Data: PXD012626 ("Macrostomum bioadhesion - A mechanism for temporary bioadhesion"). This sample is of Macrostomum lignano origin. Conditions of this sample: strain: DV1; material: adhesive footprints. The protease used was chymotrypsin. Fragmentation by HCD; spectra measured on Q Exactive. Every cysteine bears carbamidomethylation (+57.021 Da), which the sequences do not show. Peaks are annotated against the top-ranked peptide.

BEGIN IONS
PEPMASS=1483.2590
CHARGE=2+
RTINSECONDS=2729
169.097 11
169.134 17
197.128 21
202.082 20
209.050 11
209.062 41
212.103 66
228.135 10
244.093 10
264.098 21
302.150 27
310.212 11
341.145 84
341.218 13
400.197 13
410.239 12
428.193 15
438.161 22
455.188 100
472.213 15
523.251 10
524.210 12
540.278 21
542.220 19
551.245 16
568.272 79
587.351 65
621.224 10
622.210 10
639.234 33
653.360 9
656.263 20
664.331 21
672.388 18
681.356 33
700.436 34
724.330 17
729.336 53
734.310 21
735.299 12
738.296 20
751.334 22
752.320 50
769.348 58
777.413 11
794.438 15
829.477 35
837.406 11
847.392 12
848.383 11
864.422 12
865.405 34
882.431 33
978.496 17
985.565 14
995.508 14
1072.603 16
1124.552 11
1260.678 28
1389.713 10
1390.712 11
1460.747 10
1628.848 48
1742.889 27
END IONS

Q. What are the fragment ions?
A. 587.351 [y5]; 700.436 [y6 +I]; 829.477 [y7 +E]; 985.565 [y9 +GV]; 1072.603 [y10 +S]; 1260.678 [y12 +ST]; 1389.713 [y13 +E]; 1460.747 [y14 +A]; 1628.848 [y16 +PA]; 1742.889 [y17 +N]; 202.082 [b2 +SN]; 542.220 [b5 +PNE]; 656.263 [b6 +N]; 769.348 [b7 +I]; 882.431 [b8 +L]; 995.508 [b9 +I]; 1124.552 [b10 +E]; 524.210 [b5-H2O]; 639.234 [b6-NH3]; 751.334 [b7-H2O]; 752.320 [b7-NH3]; 864.422 [b8-H2O]; 865.405 [b8-NH3]; 978.496 [b9-NH3]; 169.097 [internal-PA]; 212.103 [internal-NP]; 228.135 [internal-NI]; 244.093 [internal-NE]; 341.145 [internal-PNE]; 341.218 [internal-NIL]; 455.188 [internal-NPNE]; 568.272 [internal-PNENI]; 681.356 [internal-PNENIL]; 1390.712 [y13 13C]

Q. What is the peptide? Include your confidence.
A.
- SNPNENILIEVNPAAESTSGVEIGRIEL | 0.99

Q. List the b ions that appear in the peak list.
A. b2, b5, b6, b7, b8, b9 and b10.

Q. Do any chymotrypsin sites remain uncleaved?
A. 1: after L8.

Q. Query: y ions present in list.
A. y5, y6, y7, y9, y10, y12, y13, y14, y16 and y17.